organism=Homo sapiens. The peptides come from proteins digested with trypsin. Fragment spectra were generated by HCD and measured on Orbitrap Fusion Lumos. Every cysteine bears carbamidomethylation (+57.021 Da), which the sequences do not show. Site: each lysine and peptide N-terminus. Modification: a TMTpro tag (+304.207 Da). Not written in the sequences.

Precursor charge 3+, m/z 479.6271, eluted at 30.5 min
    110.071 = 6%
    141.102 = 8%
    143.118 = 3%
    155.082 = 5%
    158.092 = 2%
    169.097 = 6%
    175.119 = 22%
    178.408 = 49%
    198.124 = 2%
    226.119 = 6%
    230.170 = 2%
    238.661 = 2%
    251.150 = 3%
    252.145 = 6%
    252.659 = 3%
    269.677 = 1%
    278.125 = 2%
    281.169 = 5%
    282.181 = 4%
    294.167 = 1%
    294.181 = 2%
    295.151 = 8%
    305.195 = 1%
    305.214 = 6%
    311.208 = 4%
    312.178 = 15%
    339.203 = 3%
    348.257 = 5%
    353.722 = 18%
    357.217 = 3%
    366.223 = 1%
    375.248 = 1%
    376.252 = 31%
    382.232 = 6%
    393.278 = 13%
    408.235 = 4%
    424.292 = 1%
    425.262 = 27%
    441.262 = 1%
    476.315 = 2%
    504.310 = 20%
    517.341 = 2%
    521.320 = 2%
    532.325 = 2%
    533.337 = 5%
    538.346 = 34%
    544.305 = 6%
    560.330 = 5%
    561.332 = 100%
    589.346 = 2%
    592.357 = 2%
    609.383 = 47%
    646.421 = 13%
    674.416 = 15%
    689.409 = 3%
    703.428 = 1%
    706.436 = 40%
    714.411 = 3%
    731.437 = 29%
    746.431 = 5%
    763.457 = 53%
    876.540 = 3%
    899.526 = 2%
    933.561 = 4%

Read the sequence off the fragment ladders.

The 3+ precursor at m/z 479.6271 corresponds to a neutral mass of 1435.859 Da.

The y ions, taken from the C-terminus, build up from water plus a proton (19.018):
y1 175.119: +156.101 = R
y2 312.178: +137.059 = H
y3 425.262: +113.084 = L/I
y4 538.346: +113.084 = L/I
y5 609.383: +71.037 = A
y6 706.436: +97.053 = P
y7 763.457: +57.021 = G
y8 876.540: +113.083 = L/I
y9 933.561: +57.021 = G
The last y ion falls 503.31 short of MH+, which corresponds to possibly A + Q, after taking off the terminal +304.21

b series (read from the N-terminus; start 1.007, a proton):
b1 376.252: +375.245 = A with the terminal +304.21
b2 504.310: +128.058 = Q
b3 561.332: +57.022 = G
b4 674.416: +113.084 = L/I
b5 731.437: +57.021 = G
b7 899.526: +168.089 = possibly A + P

Matched to AQGLGPALLHR, 1435.858 Da calc. Telling L from I takes more than these masses.

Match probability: 99%
Assignments: y1 = 175.119; y2 = 312.178; y3 = 425.262; y4 = 538.346; y4++ = 269.677; y5 = 609.383; y5++ = 305.195; y6 = 706.436; y6++ = 353.722; y7 = 763.457; y7++ = 382.232; y8 = 876.540; y9 = 933.561; b1 = 376.252; b2 = 504.310; b3 = 561.332; b4 = 674.416; b5 = 731.437; b7 = 899.526; y1-NH3 = 158.092; y2-H2O = 294.167; y2-NH3 = 295.151; y3-NH3 = 408.235; y4-NH3 = 521.320; y5-NH3 = 592.357; y6-NH3 = 689.409; y7-NH3 = 746.431; b3-NH3 = 544.305; b5-NH3 = 714.411; a1 = 348.257; a2 = 476.315; a3 = 533.337; a4 = 646.421; internal PA-CO = 141.102; internal GP = 155.082; internal PA = 169.097; internal GPA = 226.119; internal LH = 251.150; internal PAL = 282.181; internal LGPA = 339.203; internal PALLH = 532.325; imm. H = 110.071; whole tag = 305.214